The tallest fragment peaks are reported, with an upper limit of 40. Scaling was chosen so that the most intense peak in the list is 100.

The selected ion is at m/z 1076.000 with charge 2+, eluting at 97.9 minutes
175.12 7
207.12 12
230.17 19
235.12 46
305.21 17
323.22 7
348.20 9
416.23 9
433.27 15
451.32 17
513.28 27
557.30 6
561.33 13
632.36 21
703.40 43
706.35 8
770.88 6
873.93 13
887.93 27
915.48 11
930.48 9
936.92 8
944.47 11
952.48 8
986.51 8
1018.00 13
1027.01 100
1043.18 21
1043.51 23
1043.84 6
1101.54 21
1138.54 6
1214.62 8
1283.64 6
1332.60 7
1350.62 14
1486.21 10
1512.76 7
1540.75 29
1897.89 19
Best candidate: [TMTpro]-QQAAPDADLS[Phospho]QEPHLF - confident, 99%
PTMs: a TMTpro tag on the N-terminus and phosphorylation on S10
Molecular formula: C85[13C]7H141N22[15N]2O33P
Share of listed intensity explained: 70%
Bonds covered: 11 of 15
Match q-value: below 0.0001
From protein: Fanconi anemia group A protein (FANCA, O15360)
Residues: 1440-1455
Protein's organism: Homo sapiens
Residues the ladder does not order: P5-D6, S10-E12, L15-F16
Annotated peaks: prec-H3PO4++ at 1027.01, int(PH) at 235.12, b4 at 703.40, b12-H3PO4 at 1540.75, y4 at 513.28, b14-H3PO4++ at 887.93, b8 at 1101.54, b3 at 632.36, cleaved tag at 305.21, b1 at 433.27, y12-H3PO4 at 1350.62, b2 at 561.33, int(PH-CO) at 207.12, b6 at 915.48, b15-H3PO4++ at 944.47, int(PHL) at 348.20, y3 at 416.23, b14++ at 936.92, y8-H3PO4 at 952.48, b7 at 986.51, b9 at 1214.62, y10-H3PO4 at 1138.54, b10-H3PO4 at 1283.64

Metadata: The study covers Homo sapiens and Bos taurus. Conditions of this sample: strain: Expi293; material: cell line tryptic peptides; treatment: pooled quench conditions; extract: phosphopeptide enriched (Zr IMAC); pooled channels: Tris, hydroxylamine, methylamine quench. The proteins underwent trypsin digestion. Mass spectrometer Orbitrap Ascend, fragmentation HCD.